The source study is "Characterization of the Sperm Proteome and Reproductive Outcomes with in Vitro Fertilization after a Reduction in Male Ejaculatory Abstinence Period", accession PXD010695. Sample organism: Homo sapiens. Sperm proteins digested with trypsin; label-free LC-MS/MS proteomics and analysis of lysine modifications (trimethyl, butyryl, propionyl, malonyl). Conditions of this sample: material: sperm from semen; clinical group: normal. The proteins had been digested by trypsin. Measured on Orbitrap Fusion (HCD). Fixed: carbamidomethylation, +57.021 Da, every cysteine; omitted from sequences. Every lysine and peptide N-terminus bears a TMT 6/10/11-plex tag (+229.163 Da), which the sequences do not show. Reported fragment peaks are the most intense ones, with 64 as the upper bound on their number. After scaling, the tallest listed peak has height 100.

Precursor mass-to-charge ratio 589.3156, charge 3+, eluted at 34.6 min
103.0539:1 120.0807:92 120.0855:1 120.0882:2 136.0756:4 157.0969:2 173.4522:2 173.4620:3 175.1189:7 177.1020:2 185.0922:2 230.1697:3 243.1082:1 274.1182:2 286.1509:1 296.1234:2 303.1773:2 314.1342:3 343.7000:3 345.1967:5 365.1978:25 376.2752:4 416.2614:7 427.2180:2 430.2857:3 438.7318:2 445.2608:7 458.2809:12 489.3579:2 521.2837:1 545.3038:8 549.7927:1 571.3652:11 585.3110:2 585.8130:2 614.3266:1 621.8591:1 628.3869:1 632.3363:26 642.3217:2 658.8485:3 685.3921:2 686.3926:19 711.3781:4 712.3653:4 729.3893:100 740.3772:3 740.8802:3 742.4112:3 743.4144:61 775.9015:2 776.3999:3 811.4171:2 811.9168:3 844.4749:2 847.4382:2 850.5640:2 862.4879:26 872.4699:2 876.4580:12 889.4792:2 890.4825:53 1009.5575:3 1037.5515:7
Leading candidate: DILDGFFPSELQR
Estimated confidence: 0.99
Other contenders: n/a
Calculated monoisotopic mass: 1764.9249 Da
Precursor mass error: +0.0 ppm
Matched intensity: 87%
Backbone bonds with an ion: 12 of 12
Taxon: Homo sapiens
Observed mass: 1764.925 Da
Residues whose order the peaks leave open: none
Assigned peaks: {"F immonium": 120.0807, "int. PS-CO": 157.0969, "y1": 175.1189, "int. PS": 185.0922, "intact tag": 230.1697, "y2-NH3": 286.1509, "int. PSE-H2O": 296.1234, "y2": 303.1773, "int. PSE": 314.1342, "b1": 345.1967, "y6(2+)": 365.1978, "y3": 416.2614, "int. PSEL": 427.2180, "a2": 430.2857, "y7(2+)": 438.7318, "b2": 458.2809, "y4": 545.3038, "b3": 571.3652, "y5-H2O": 614.3266, "y5": 632.3363, "b4": 686.3926, "y12(2+)": 711.3781, "y6-NH3": 712.3653, "y6": 729.3893, "b5": 743.4144, "a6": 862.4879, "b6-H2O": 872.4699, "y7": 876.4580, "b6": 890.4825, "a7": 1009.5575, "b7": 1037.5515}